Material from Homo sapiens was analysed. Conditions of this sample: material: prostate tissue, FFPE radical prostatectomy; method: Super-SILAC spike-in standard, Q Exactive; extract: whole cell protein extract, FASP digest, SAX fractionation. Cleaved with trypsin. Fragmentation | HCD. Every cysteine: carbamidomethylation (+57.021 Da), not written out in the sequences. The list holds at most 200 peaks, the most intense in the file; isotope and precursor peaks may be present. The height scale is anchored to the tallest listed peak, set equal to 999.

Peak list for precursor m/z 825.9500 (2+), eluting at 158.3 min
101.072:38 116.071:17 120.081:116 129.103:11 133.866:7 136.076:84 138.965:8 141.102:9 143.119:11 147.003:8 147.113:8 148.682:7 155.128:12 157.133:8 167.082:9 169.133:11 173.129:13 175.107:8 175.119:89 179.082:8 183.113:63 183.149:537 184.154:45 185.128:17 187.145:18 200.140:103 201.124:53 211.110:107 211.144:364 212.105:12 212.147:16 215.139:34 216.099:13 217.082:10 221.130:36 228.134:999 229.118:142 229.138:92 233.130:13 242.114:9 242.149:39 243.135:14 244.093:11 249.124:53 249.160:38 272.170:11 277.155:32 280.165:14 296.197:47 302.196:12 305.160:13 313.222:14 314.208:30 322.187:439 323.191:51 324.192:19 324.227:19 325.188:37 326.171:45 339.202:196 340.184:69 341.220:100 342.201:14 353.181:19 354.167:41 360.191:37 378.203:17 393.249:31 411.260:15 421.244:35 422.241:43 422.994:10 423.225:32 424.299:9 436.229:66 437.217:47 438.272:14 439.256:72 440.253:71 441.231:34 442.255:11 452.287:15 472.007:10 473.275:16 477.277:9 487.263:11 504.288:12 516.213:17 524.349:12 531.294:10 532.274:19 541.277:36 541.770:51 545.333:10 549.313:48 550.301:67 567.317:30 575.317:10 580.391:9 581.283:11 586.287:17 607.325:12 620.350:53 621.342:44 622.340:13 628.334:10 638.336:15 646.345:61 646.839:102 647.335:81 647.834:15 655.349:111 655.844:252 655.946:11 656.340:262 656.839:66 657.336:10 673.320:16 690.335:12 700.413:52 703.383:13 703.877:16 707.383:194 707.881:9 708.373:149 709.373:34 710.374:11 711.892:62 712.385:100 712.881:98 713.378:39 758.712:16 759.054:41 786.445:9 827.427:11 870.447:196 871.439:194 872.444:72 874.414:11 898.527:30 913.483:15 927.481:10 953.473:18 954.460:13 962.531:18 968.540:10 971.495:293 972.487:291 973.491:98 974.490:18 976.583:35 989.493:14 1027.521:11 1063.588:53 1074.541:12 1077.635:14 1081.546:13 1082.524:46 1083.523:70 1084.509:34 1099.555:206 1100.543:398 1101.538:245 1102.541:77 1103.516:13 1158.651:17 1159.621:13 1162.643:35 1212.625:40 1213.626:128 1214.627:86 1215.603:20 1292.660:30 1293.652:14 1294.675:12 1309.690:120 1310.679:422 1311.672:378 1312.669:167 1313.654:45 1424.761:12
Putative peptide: INLPIQ[+0.9840]TYSALNFR, 75% / INLPIQTYSALN[+0.9840]FR, 25%
The peaks do not settle the modification site.
Protein match: Desmin (DES, P17661)
Taxon: Homo sapiens
Peaks accounted for, assuming the first: immonium F (120.081), immonium Y (136.076), int(AL-CO) (157.133), y1+ (175.119), int(LP-CO) (183.149), int(LP-CO) M+1 (184.154), int(AL) (185.128), a2+ (200.140), b2-NH3+ (211.110), int(LP) (211.144), int(LP) M+1 (212.147), int(IQ[+0.9840]-CO) (215.139), b2+ (228.134), b2+ M+1 (229.138), int(IQ[+0.9840]) (243.135), y2-NH3+ (305.160), a3+ (313.222), y2+ (322.187), y2+ M+1 (323.191), y2+ M+2 (324.192), int(LPI) (324.227), int(NLP) (325.188), b3+ (341.220), b4-NH3+ (421.244), y3+ (436.229), b4+ (438.272), y9-H2O++ (541.770), y4+ (549.313), y5+ (620.350), y11-H2O++ (646.839), y11-H2O++ M+1 (647.335), y11-H2O++ M+2 (647.834), y11++ (655.844), y11++ M+1 (656.340), y11++ M+2 (656.839), y11++ M+3 (657.336), y12-H2O++ (703.383), y12-NH3++ (703.877), y6+ (707.383), y12++ (712.385), y12++ M+1 (712.881), y12++ M+2 (713.378), y7+ (870.447), b8-NH3+ (927.481), y8-H2O+ (953.473), y8-NH3+ (954.460), y8+ (971.495), y9-H2O+ (1082.524), y9-NH3+ (1083.523), y9+ (1100.543), y9+ M+1 (1101.538), y9+ M+2 (1102.541), y10+ (1213.626), y10+ M+1 (1214.627), y11-H2O+ (1292.660), y11-H2O+ M+1 (1293.652), y11+ (1310.679), y11+ M+1 (1311.672), y11+ M+2 (1312.669)